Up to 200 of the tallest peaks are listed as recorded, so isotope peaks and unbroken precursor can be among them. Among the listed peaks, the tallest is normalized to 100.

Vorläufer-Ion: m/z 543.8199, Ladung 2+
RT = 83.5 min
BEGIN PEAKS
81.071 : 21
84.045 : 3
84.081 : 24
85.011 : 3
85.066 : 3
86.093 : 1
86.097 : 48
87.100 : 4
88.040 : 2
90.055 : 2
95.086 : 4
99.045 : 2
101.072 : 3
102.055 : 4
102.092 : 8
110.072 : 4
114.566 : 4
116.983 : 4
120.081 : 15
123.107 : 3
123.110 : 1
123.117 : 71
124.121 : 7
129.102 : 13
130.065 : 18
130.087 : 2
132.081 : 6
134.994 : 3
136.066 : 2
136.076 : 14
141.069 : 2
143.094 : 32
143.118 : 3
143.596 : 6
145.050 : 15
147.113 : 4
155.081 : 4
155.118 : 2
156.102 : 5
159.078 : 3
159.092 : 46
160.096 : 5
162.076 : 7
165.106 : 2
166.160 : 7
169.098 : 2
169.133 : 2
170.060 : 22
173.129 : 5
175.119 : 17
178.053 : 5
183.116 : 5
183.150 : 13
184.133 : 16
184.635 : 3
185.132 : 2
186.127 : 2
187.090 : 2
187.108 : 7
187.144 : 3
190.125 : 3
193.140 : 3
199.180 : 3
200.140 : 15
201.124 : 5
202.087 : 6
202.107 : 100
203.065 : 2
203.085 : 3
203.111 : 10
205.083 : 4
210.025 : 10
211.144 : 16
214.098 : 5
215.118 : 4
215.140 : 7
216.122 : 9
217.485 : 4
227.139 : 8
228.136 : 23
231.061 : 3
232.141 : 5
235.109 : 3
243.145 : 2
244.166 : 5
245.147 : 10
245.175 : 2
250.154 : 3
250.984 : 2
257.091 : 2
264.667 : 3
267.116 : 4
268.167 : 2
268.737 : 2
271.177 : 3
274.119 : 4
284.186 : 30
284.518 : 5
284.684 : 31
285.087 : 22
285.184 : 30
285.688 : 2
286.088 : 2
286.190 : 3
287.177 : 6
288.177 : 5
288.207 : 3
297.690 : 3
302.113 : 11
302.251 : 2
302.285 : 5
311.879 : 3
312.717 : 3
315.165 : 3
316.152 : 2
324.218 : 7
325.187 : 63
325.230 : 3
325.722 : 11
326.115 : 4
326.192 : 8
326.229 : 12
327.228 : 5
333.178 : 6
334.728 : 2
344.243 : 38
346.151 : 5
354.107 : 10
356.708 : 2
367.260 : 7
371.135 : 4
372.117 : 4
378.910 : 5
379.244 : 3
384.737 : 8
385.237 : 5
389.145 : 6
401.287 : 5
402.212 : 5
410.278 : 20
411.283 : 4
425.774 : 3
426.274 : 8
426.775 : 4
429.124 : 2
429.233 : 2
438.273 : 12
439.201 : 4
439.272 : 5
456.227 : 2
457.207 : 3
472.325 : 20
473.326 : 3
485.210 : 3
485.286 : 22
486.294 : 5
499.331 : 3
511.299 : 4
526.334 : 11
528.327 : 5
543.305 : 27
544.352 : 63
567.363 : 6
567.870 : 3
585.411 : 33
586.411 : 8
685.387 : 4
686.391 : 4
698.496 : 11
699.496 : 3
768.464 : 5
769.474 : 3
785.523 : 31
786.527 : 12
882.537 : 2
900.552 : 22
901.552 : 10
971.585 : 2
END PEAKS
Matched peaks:
y_1 +R	175.119
y_2 +L	288.207
y_3 +I	401.287
y_4 +A	472.325
y_5 +I	585.411
y_6 +I	698.496
y_7 +S	785.523
y_8 +D	900.552
b_2 +WD	302.113
b_3 +S	389.145
y_2-NH3	271.177
y_8-H2O	882.537
b_3-H2O	371.135
a_2	274.119
int. DSI	316.152
int. DSII	429.233
Imm-L/I	86.097
Imm-D	88.040
Imm-W	159.092
Imm-L/I isotope	87.100
Imm-W isotope	160.096
y_4 isotope	473.326
y_5 isotope	586.411
y_6 isotope	699.496
y_7 isotope	786.527
y_8 isotope	901.552
Top hit: WDSIIAILR (0.99)
Modified residues: none
Elemental formula: C51H83N13O13
Theoretical neutral mass: 1085.6233 Da
Precursor mass error: +1.8 ppm
Bond coverage: 8 of 8
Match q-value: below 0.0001
Observed mass: 1085.625 Da
Order not fixed by the main ion series: none

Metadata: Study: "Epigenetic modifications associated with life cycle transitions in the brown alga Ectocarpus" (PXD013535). The sample was sourced from Ectocarpus siliculosus. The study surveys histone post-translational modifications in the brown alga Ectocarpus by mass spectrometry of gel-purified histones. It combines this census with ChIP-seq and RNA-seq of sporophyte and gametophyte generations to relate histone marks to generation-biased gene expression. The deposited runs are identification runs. Conditions of this sample: strain: Ec32; material: histones from isolated nuclei; extract: acid-extracted histones, SDS-PAGE gel band, protease digest. Digested with trypsin. Instrument: Q Exactive HF-X (fragmentation by HCD).